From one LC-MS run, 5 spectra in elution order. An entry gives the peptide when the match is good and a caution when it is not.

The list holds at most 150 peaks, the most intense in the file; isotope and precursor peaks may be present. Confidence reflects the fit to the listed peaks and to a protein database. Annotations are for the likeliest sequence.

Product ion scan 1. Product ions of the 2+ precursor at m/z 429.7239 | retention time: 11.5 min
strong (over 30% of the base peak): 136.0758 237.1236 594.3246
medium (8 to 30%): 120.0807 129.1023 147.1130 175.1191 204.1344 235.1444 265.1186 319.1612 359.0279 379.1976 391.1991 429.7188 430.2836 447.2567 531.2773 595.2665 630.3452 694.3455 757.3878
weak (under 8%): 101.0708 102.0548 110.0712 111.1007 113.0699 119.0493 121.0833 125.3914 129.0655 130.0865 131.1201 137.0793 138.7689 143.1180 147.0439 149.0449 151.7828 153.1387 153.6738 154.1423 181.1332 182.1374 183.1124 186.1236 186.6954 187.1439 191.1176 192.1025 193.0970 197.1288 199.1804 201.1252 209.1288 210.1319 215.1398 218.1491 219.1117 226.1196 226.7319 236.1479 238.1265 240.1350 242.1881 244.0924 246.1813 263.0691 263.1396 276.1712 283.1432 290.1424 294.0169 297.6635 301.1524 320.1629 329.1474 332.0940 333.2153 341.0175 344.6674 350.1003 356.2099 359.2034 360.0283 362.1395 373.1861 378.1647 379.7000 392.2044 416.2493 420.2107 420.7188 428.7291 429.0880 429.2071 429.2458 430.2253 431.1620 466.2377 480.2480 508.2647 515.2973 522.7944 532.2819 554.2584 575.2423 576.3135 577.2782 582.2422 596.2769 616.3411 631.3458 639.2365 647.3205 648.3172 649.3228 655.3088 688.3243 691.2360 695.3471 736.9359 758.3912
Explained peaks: 147.1130 [y1+], 204.1344 [y2+], 319.1612 [y3+], 447.2567 [y4+], 594.3246 [y5+], 297.6635 [y5++], 757.3878 [y6+], 379.1976 [y6++], 265.1186 [b2+], 655.3088 [b5+], 129.1023 [y1-H2O+], 130.0865 [y1-NH3+], 186.1236 [y2-H2O+], 301.1524 [y3-H2O+], 429.2458 [y4-H2O+], 576.3135 [y5-H2O+], 237.1236 [a2+], 420.7188 [p-H2O++], 429.7188 [p++], 276.1712 [int FK], 391.1991 [int FKD], 554.2584 [int YFKD], 120.0807 [F immonium], 136.0758 [Y immonium], 121.0833 [F immonium iso1], 137.0793 [Y immonium iso1], 238.1265 [a2+ iso1], 320.1629 [y3+ iso1], 379.7000 [y6++ iso1], 392.2044 [int FKD iso1], 758.3912 [y6+ iso1]
ID: TYFKDGK 99%
Elemental formula: C40H59N9O12 | Protein: Programmed cell death protein 10 (PDCD10, Q9BUL8) | Species: Homo sapiens

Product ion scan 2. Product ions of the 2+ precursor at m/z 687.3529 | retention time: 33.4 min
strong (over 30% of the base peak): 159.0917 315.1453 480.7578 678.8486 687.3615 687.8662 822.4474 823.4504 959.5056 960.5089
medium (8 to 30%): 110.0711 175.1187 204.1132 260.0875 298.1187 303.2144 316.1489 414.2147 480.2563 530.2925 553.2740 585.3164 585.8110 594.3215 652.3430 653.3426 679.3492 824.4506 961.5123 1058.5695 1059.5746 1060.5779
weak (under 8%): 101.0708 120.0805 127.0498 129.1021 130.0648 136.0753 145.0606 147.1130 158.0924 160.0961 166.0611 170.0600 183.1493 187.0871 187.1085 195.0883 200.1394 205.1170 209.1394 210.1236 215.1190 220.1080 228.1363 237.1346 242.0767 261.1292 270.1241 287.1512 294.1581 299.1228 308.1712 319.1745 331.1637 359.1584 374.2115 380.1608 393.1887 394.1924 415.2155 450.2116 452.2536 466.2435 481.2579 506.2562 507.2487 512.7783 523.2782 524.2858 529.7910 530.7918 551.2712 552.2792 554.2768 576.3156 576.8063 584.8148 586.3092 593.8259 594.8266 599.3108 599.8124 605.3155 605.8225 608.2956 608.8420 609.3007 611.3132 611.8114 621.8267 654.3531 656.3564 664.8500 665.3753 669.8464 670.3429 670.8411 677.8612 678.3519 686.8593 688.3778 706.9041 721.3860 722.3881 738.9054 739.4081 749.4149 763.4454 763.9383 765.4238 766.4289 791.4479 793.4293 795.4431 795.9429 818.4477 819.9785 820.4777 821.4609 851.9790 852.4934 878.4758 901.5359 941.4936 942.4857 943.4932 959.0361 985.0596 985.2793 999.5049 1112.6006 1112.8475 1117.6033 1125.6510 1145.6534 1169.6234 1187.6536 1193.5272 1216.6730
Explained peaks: 175.1187 [y1+], 319.1745 [y3+], 466.2435 [y4+], 553.2740 [y5+], 652.3430 [y6+], 765.4238 [y7+], 822.4474 [y8+], 959.5056 [y9+], 480.2563 [y9++], 1058.5695 [y10+], 529.7910 [y10++], 593.8259 [y11++], 315.1453 [b2+], 414.2147 [b3+], 551.2712 [b4+], 608.2956 [b5+], 721.3860 [b6+], 158.0924 [y1-NH3+], 374.2115 [y7-H2O++], 941.4936 [y9-H2O+], 584.8148 [y11-H2O++], 298.1187 [b2-NH3+], 287.1512 [a2+], 523.2782 [a4+], 677.8612 [p-H2O++], 678.3519 [p-NH3++], 686.8593 [p++], 294.1581 [int VHG], 308.1712 [int HGI], 101.0708 [Q immonium], 110.0711 [H immonium], 120.0805 [F immonium], 159.0917 [W immonium], 160.0961 [W immonium iso1], 299.1228 [b2-NH3+ iso1], 316.1489 [b2+ iso1], 415.2155 [b3+ iso1], 480.7578 [y9++ iso1], 481.2579 [y9++ iso2], 524.2858 [a4+ iso1], 530.2925 [y10++ iso1], 530.7918 [y10++ iso2], 552.2792 [b4+ iso1], 554.2768 [y5+ iso1], 585.3164 [y11-H2O++ iso1], 609.3007 [b5+ iso1], 653.3426 [y6+ iso1], 678.8486 [p-NH3++ iso1], 679.3492 [p-NH3++ iso2], 687.3615 [p++ iso1], 687.8662 [p++ iso2], 722.3881 [b6+ iso1], 766.4289 [y7+ iso1], 823.4504 [y8+ iso1], 824.4506 [y8+ iso2], 960.5089 [y9+ iso1], 961.5123 [y9+ iso2], 1059.5746 [y10+ iso1], 1060.5779 [y10+ iso2]
ID: WQVHGIVSFGSR with an M+1 precursor 90%
Elemental formula: C63H93N19O16 | Protein: Chymotrypsin-like elastase family member 2A (CELA2A, P08217) | Species: Homo sapiens

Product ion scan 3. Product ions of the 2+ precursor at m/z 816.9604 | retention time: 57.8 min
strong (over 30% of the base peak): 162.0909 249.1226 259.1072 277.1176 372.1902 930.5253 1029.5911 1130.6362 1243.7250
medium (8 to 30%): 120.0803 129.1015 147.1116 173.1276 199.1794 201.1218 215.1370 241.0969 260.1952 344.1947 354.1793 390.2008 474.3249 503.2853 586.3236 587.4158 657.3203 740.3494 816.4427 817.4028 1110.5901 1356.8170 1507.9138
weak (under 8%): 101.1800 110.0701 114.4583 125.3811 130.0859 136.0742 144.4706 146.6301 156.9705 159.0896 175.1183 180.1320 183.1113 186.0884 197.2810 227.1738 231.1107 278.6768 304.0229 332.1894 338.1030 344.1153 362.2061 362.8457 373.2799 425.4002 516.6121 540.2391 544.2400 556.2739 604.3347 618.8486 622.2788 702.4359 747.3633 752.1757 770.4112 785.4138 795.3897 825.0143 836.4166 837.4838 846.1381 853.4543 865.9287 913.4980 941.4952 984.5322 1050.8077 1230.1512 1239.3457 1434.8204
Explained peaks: 147.1116 [y1+], 260.1952 [y2+], 373.2799 [y3+], 474.3249 [y4+], 587.4158 [y5+], 702.4359 [y6+], 930.5253 [y8+], 1029.5911 [y9+], 1130.6362 [y10+], 1243.7250 [y11+], 1356.8170 [y12+], 277.1176 [b2+], 390.2008 [b3+], 503.2853 [b4+], 604.3347 [b5+], 129.1015 [y1-H2O+], 130.0859 [y1-NH3+], 913.4980 [y8-NH3+], 259.1072 [b2-H2O+], 372.1902 [b3-H2O+], 586.3236 [b5-H2O+], 162.0909 [a1+], 249.1226 [a2+], 362.2061 [a3+], 173.1276 [int SI-CO], 183.1113 [int SI-H2O], 199.1794 [int IL-CO], 201.1218 [int SI], 215.1370 [int LT], 227.1738 [int IL], 120.0803 [F immonium]
ID: (+42.01)-FSILTVNNDITLLK 99%
Elemental formula: C75H125N17O23

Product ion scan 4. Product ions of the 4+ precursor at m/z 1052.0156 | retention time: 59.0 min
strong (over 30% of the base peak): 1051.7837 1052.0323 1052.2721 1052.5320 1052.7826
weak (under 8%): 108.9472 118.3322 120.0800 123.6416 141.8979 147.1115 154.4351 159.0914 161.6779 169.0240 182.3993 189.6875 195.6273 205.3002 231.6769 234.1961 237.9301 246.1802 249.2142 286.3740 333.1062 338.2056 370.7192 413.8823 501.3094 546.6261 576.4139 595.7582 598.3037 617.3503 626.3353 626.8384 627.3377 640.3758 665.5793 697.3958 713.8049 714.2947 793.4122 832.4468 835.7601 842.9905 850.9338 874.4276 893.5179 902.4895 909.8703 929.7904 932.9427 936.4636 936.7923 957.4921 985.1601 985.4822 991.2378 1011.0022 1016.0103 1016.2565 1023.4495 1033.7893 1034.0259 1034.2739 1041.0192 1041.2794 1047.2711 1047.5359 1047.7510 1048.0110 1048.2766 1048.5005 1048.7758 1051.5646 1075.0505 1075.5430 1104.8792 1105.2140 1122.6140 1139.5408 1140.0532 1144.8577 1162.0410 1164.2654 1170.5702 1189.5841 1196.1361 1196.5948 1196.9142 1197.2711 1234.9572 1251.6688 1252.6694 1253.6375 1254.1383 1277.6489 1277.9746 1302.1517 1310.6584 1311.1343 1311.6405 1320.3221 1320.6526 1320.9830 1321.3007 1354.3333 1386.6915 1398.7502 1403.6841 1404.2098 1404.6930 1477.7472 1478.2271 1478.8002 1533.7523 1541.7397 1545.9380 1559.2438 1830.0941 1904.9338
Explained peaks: 147.1115 [y1+], 246.1802 [y2+], 617.3503 [y5+], 1011.0022 [y17++], 1075.0505 [y18++], 1253.6375 [y21++], 1311.1343 [y22++], 874.4276 [y22+++], 936.4636 [y23+++], 985.4822 [y24+++], 1104.8792 [y27+++], 640.3758 [b5+], 697.3958 [b6+], 893.5179 [b8+], 1122.6140 [b10+], 1251.6688 [b11+], 626.3353 [b11++], 1398.7502 [b12+], 957.4921 [b24+++], 1196.9142 [b30+++], 1320.6526 [b33+++], 1189.5841 [y10-H2O+], 1302.1517 [y22-H2O++], 1047.5359 [p-H2O++++], 1047.7510 [p-NH3++++], 120.0800 [F immonium], 159.0914 [W immonium], 626.8384 [b11++ iso1], 627.3377 [b11++ iso2], 936.7923 [y23+++ iso1], 1048.0110 [p-NH3++++ iso1], 1075.5430 [y18++ iso1], 1105.2140 [y27+++ iso1], 1252.6694 [b11+ iso1], 1254.1383 [y21++ iso1], 1311.6405 [y22++ iso1], 1320.9830 [b33+++ iso1]
ID: LREQLGPVTQEFWDN(+0.98)LEKETEGLRQEMSKDLEEVK 50%; LREQLGPVTQEFWDNLEKETEGLRQEMSKDLEEVK with an M+1 precursor 35%; LREQLGPVTQEFWDNLEKETEGLRQ(+0.98)EMSKDLEEVK 5%
Protein: Apolipoprotein A-I (APOA1, P02647) | Species: Homo sapiens

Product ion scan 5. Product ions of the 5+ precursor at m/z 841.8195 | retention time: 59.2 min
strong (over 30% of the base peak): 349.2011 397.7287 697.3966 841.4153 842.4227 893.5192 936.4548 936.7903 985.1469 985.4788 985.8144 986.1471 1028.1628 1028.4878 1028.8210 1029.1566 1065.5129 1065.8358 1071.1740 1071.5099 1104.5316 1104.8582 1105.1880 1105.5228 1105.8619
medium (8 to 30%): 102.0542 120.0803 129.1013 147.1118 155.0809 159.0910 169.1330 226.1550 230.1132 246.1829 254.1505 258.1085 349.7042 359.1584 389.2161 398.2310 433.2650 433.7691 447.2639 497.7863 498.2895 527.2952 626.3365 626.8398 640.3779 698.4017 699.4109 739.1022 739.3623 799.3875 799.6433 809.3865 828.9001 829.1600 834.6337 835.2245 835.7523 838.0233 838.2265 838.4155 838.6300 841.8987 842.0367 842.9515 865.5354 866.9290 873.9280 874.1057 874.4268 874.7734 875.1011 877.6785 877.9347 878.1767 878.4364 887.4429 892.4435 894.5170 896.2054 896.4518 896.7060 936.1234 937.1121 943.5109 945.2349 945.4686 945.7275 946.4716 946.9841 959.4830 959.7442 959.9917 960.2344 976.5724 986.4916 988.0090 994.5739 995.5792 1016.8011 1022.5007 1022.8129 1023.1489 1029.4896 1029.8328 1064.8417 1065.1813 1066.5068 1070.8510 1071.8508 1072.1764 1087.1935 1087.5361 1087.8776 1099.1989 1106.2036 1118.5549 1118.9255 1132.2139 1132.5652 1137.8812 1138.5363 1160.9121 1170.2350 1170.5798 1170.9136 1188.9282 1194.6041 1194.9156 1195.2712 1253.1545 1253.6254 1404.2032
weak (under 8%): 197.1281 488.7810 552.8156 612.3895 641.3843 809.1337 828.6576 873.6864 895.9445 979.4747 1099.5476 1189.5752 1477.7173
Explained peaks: 147.1118 [y1+], 246.1829 [y2+], 895.9445 [y15++], 1253.6254 [y21++], 874.4268 [y22+++], 1477.7173 [y24++], 985.4788 [y24+++], 1071.1740 [y26+++], 1137.8812 [y28+++], 1170.2350 [y29+++], 527.2952 [b4+], 640.3779 [b5+], 697.3966 [b6+], 349.2011 [b6++], 397.7287 [b7++], 893.5192 [b8+], 447.2639 [b8++], 994.5739 [b9+], 497.7863 [b9++], 626.3365 [b11++], 129.1013 [y1-H2O+], 1189.5752 [y10-H2O+], 887.4429 [y15-NH3++], 389.2161 [b7-NH3++], 976.5724 [b9-H2O+], 488.7810 [b9-H2O++], 552.8156 [b10-H2O++], 838.2265 [p-H2O^5], 838.4155 [p-NH3^5], 155.0809 [int GP], 169.1330 [int PV-CO], 197.1281 [int PV], 230.1132 [int TQ], 254.1505 [int GPV], 258.1085 [int EQ], 359.1584 [int TQE], 102.0542 [E immonium], 120.0803 [F immonium], 159.0910 [W immonium], 349.7042 [b6++ iso1], 398.2310 [b7++ iso1], 498.2895 [b9++ iso1], 626.8398 [b11++ iso1], 641.3843 [b5+ iso1], 698.4017 [b6+ iso1], 699.4109 [b6+ iso2], 894.5170 [b8+ iso1], 896.4518 [y15++ iso1], 985.8144 [y24+++ iso1], 986.1471 [y24+++ iso2], 995.5792 [b9+ iso1], 1071.5099 [y26+++ iso1], 1071.8508 [y26+++ iso2], 1072.1764 [y26+++ iso3]
ID: LREQLGPVTQEFWDN(+0.98)LEKETEGLRQEMSKDLEEVK 55%; LREQLGPVTQEFWDNLEKETEGLRQ(+0.98)EMSKDLEEVK 30%; other 15%
The site of the modification is ambiguous.
Protein: Apolipoprotein A-I (APOA1, P02647) | Species: Homo sapiens

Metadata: The sample material stems from Homo sapiens. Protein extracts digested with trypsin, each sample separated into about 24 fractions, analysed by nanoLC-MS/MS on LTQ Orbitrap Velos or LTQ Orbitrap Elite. Enzyme: trypsin. Dissociation method: HCD.